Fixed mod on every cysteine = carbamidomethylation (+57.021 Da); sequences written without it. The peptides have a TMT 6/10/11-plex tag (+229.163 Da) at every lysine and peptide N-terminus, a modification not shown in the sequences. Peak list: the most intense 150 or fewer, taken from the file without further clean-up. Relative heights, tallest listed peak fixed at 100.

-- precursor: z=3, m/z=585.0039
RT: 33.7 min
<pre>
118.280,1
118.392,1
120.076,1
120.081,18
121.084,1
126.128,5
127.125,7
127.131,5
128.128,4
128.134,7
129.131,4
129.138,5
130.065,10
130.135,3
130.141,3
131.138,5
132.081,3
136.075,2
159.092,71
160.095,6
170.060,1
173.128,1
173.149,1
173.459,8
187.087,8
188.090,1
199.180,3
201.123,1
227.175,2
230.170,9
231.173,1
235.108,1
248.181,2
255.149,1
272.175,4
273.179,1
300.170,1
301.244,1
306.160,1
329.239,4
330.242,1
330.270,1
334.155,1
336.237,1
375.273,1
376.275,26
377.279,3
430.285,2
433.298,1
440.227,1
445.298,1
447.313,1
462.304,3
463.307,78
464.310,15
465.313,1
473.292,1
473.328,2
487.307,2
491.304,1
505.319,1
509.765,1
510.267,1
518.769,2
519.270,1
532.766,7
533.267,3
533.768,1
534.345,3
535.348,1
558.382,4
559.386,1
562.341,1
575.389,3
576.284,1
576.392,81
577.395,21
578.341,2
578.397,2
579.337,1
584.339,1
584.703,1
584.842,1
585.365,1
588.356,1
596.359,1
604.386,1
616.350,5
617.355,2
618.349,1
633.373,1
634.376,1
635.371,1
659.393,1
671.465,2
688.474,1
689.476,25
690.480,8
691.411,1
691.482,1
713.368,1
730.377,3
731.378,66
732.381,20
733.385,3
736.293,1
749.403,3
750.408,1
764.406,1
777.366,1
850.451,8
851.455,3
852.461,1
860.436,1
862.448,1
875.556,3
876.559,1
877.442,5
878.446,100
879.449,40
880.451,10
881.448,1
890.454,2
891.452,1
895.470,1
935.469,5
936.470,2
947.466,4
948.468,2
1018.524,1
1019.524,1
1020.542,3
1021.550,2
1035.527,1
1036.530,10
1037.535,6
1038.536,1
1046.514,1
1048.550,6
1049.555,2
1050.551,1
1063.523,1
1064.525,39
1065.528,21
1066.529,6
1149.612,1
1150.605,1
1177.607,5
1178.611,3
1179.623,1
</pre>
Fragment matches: 376.275 [y1 +K]; 463.307 [y2 +S]; 576.392 [y3 +L]; 689.476 [y4 +I]; 875.556 [y5 +W]; 329.239 [b1 +V]; 430.285 [b2 +T]; 487.307 [b3 +G]; 616.350 [b4 +E]; 731.378 [b5 +D]; 878.446 [b6 +F]; 1064.525 [b7 +W]; 1177.607 [b8 +I]; 445.298 [y2-H2O]; 558.382 [y3-H2O]; 671.465 [y4-H2O]; 336.237 [y4-H2O++]; 713.368 [b5-H2O]; 860.436 [b6-H2O]; 1046.514 [b7-H2O]; 301.244 [a1]; 588.356 [a4]; 850.451 [a6]; 1036.530 [a7]; 1149.612 [a8]; 173.128 [int. LS-CO]; 199.180 [int. IL-CO]; 201.123 [int. LS]; 227.175 [int. IL]; 272.175 [int. WI-CO]; 300.170 [int. WI]; 306.160 [int. FW-CO]; 334.155 [int. FW]; 120.081 [immonium F]; 159.092 [immonium W]; 230.170 [whole tag]; 126.128 [reporter ion]; 127.125 [reporter ion]; 127.131 [reporter ion]; 128.128 [reporter ion]; 128.134 [reporter ion]; 129.131 [reporter ion]; 129.138 [reporter ion]; 130.135 [reporter ion]; 130.141 [reporter ion]; 131.138 [reporter ion]; 121.084 [immonium F 13C]; 160.095 [immonium W 13C]; 231.173 [whole tag 13C]; 273.179 [int. WI-CO 13C]; 330.242 [b1 13C]; 377.279 [y1 13C]; 464.310 [y2 13C]; 465.313 [y2 13C2]; 559.386 [y3-H2O 13C]; 577.395 [y3 13C]; 578.397 [y3 13C2]; 617.355 [b4 13C]; 690.480 [y4 13C]; 691.482 [y4 13C2]; 732.381 [b5 13C]; 733.385 [b5 13C2]; 851.455 [a6 13C]; 852.461 [a6 13C2]; 876.559 [y5 13C]; 879.449 [b6 13C]; 880.451 [b6 13C2]; 881.448 [b6 13C3]; 1037.535 [a7 13C]; 1038.536 [a7 13C2]; 1065.528 [b7 13C]; 1066.529 [b7 13C2]; 1150.605 [a8 13C]; 1178.611 [b8 13C]; 1179.623 [b8 13C2]
Best candidate: VTGEDFWILSK (confident)
Modified residues: only the fixed ones
Precursor error: +2.0 ppm
Share of listed intensity explained: 86%
Bonds covered: 10 of 10
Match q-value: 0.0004
Protein: Leucine-rich repeat-containing protein 34 (LRRC34, Q8IZ02)
Location: 107-117

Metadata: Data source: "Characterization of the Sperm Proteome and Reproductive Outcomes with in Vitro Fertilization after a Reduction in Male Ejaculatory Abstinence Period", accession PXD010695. Sampled organism(s): Homo sapiens. Proteolysis was carried out with trypsin. Fragmentation by HCD; spectra measured on Orbitrap Fusion.